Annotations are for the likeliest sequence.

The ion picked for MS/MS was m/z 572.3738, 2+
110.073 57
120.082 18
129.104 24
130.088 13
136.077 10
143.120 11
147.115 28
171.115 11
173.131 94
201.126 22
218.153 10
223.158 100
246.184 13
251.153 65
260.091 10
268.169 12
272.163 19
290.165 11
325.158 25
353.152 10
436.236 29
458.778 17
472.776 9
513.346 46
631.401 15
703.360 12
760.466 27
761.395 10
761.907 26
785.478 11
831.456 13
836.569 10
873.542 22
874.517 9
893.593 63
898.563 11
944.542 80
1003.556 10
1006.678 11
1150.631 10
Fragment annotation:
147.115	y1
246.184	y2
513.346	y5
836.569	y8
893.593	y9
1006.678	y10
251.153	b2
631.401	b6
785.478	b8
898.563	b9
129.104	y1-18
130.088	y1-17
290.165	b3-18
223.158	a2
143.120	int IG-28
171.115	int IG
268.169	int IGP
110.073	H immonium
Proposed sequence: HIGPLLPGIVK
Probability: 99%
PTMs: none | Chemical formula: C55H94N14O12 | Error: +13.5 ppm | Explained intensity: 51% | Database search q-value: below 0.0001 | Measured neutral mass: 1142.733 Da

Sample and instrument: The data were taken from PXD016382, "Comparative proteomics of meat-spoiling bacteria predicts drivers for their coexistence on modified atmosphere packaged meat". Sample conditions: material: bacterial cells; medium: meat simulation medium; time: exponential growth phase. The protease here was trypsin. How were the spectra acquired? On Q Exactive HF-X, using HCD.